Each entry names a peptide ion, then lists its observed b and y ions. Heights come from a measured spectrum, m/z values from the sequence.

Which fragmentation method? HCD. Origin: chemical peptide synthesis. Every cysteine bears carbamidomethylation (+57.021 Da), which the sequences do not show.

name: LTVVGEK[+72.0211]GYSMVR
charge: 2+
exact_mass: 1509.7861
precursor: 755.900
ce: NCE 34
mzs: [175.119, 215.139, 274.187, 314.207, 405.228, 456.734, 470.297, 492.260, 599.300, 655.323, 712.345, 912.461, 1041.503, 1098.525, 1197.593, 1296.662, 1397.709]
intensities: [21, 22, 3, 9, 4, 4, 1, 6, 3, 6, 31, 24, 14, 100, 45, 13, 2]
assignment: ["y1", "b2", "y2", "b3", "y3", "y7++", "b5", "y4", "y10++", "y5", "y6", "y7", "y8", "y9", "y10", "y11", "y12"]

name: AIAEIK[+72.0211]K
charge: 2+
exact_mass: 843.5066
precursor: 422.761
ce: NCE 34
mzs: [147.113, 185.128, 256.166, 295.181, 347.229, 385.208, 460.313, 498.292, 589.356, 660.393, 773.477]
intensities: [33, 35, 5, 2, 100, 1, 36, 1, 17, 85, 3]
assignment: ["y1", "b2", "b3", "y4++", "y2", "b4", "y3", "b5", "y4", "y5", "y6"]

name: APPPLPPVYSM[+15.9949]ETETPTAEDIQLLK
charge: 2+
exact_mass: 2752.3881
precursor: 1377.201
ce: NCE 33
mzs: [147.113, 169.097, 260.197, 266.150, 363.203, 373.281, 476.287, 501.340, 614.424, 729.451, 929.530, 932.524, 1127.631, 1587.811]
intensities: [28, 99, 32, 56, 38, 31, 100, 40, 35, 19, 12, 22, 47, 12]
assignment: ["y1", "b2", "y2", "b3", "b4", "y3", "b5", "y4", "y5", "y6", "y8", "b9", "y10", "y14"]

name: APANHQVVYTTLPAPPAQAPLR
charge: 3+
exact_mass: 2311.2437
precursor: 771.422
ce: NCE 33
mzs: [169.097, 175.119, 240.134, 359.685, 376.724, 385.256, 409.219, 425.251, 456.293, 490.751, 509.296, 584.352, 619.295, 655.389, 718.363, 752.441, 817.432, 849.494, 920.531, 980.495, 1017.584, 1081.542, 1182.590, 1295.674, 1463.764]
intensities: [6, 7, 2, 2, 7, 3, 7, 69, 3, 7, 2, 2, 5, 3, 12, 11, 22, 36, 6, 6, 100, 2, 3, 4, 2]
assignment: ["b2", "y1", "b3", "b7++", "y7++", "y3", "b8++", "y8++", "y4", "b9++", "y10++", "y5", "b6", "y6", "b7", "y7", "b8", "y8", "y9", "b9", "y10", "b10", "b11", "b12", "b14"]

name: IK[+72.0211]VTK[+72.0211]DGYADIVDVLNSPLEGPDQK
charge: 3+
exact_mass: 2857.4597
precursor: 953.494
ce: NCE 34
mzs: [147.113, 244.129, 275.171, 314.207, 413.276, 443.748, 487.251, 514.324, 525.279, 544.273, 560.798, 618.311, 673.315, 714.440, 786.399, 829.467, 883.452, 886.488, 970.484, 986.997, 1049.551, 1084.527, 1120.589, 1197.611, 1235.615, 1296.679, 1348.699, 1411.706, 1510.775, 1562.795]
intensities: [30, 16, 16, 100, 33, 10, 27, 19, 13, 80, 10, 17, 35, 18, 17, 17, 98, 31, 43, 9, 20, 67, 14, 43, 76, 11, 16, 21, 12, 9]
assignment: ["y1", "y4++", "y2", "b2", "b3", "b7++", "y4", "b4", "b8++", "y5", "b9++", "b10++", "y6", "b5", "y7", "b6", "y8", "b7", "y9", "y18++", "b8", "y10", "b9", "y11", "b10", "y12", "b11", "y13", "y14", "b13"]

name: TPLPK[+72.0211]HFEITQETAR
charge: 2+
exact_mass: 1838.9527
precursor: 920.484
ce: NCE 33
mzs: [175.119, 199.108, 246.156, 312.192, 347.204, 409.245, 476.246, 604.305, 609.361, 616.307, 705.353, 716.365, 746.420, 764.891, 818.437, 821.433, 869.960, 893.488, 947.479, 1022.531, 1094.548, 1135.615, 1231.607, 1364.721, 1431.723, 1528.775, 1641.859]
intensities: [9, 17, 2, 12, 7, 3, 4, 5, 5, 25, 17, 13, 4, 100, 17, 18, 7, 2, 30, 3, 58, 2, 67, 1, 15, 66, 11]
assignment: ["y1", "b2", "y2", "b3", "y3", "b4", "y4", "y5", "b5", "y10++", "y6", "y11++", "b6", "y12++", "y7", "y13++", "y14++", "b7", "y8", "b8", "y9", "b9", "y10", "b11", "y11", "y12", "y13"]

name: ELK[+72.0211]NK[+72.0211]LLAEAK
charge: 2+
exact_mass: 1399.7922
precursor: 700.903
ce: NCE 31
mzs: [147.113, 218.150, 243.134, 347.193, 379.208, 418.230, 422.761, 443.250, 531.314, 557.293, 579.840, 636.382, 644.398, 757.409, 844.514, 870.493, 958.557, 983.577, 1158.673]
intensities: [88, 100, 25, 60, 15, 73, 2, 48, 55, 22, 19, 8, 71, 2, 48, 24, 100, 2, 51]
assignment: ["y1", "y2", "b2", "y3", "b5++", "y4", "y7++", "b3", "y5", "b4", "y9++", "y10++", "y6", "b5", "y7", "b6", "y8", "b7", "y9"]

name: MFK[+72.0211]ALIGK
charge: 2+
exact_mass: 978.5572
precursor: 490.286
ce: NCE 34
mzs: [147.113, 204.134, 279.116, 317.218, 424.766, 430.302, 479.232, 501.340, 550.269, 701.456, 848.524]
intensities: [87, 100, 16, 51, 11, 19, 36, 69, 17, 76, 59]
assignment: ["y1", "y2", "b2", "y3", "y7++", "y4", "b3", "y5", "b4", "y6", "y7"]

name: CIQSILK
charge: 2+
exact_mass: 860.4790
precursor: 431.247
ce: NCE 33
mzs: [147.113, 260.197, 274.122, 373.281, 402.181, 460.313, 489.213, 588.372, 701.456]
intensities: [100, 66, 31, 13, 19, 47, 13, 70, 25]
assignment: ["y1", "y2", "b2", "y3", "b3", "y4", "b4", "y5", "y6"]

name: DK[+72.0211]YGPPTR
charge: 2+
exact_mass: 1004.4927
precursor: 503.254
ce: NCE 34
mzs: [175.119, 235.640, 276.167, 316.150, 373.219, 445.740, 470.272, 479.214, 527.294, 536.235, 690.357, 730.341]
intensities: [14, 3, 2, 30, 5, 1, 24, 6, 71, 1, 100, 1]
assignment: ["y1", "y4++", "y2", "b2", "y3", "y7++", "y4", "b3", "y5", "b4", "y6", "b6"]

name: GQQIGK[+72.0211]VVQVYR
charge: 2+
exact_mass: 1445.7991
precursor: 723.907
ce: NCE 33
mzs: [175.119, 186.087, 314.146, 338.182, 427.230, 437.251, 484.251, 565.309, 664.378, 684.367, 763.446, 783.436, 963.562, 1020.584, 1133.668, 1261.726]
intensities: [14, 27, 36, 11, 4, 8, 1, 15, 26, 2, 33, 1, 14, 100, 39, 16]
assignment: ["y1", "b2", "b3", "y2", "b4", "y3", "b5", "y4", "y5", "b6", "y6", "b7", "y7", "y8", "y9", "y10"]

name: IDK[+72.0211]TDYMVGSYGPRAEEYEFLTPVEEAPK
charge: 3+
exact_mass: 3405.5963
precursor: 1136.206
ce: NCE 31
mzs: [147.113, 229.118, 244.166, 315.203, 429.234, 444.245, 530.282, 573.288, 672.356, 769.409, 808.372, 870.457, 939.413, 1002.999, 1031.510, 1038.481, 1095.503, 1113.042, 1130.609, 1156.558, 1185.068, 1234.603, 1300.123, 1345.598, 1381.655, 1422.715, 1439.168, 1489.692, 1551.758, 1751.837]
intensities: [3, 2, 21, 15, 64, 23, 3, 2, 1, 43, 10, 14, 3, 20, 31, 9, 5, 12, 17, 2, 100, 31, 46, 1, 37, 2, 9, 32, 2, 10]
assignment: ["y1", "b2", "y2", "y3", "b3", "y4", "b4", "y5", "y6", "y7", "b6", "y8", "b7", "y17++", "y18++", "b8", "b9", "y19++", "y10", "y20++", "y21++", "y22++", "y23++", "b11", "y24++", "y12", "y25++", "y26++", "y13", "y15"]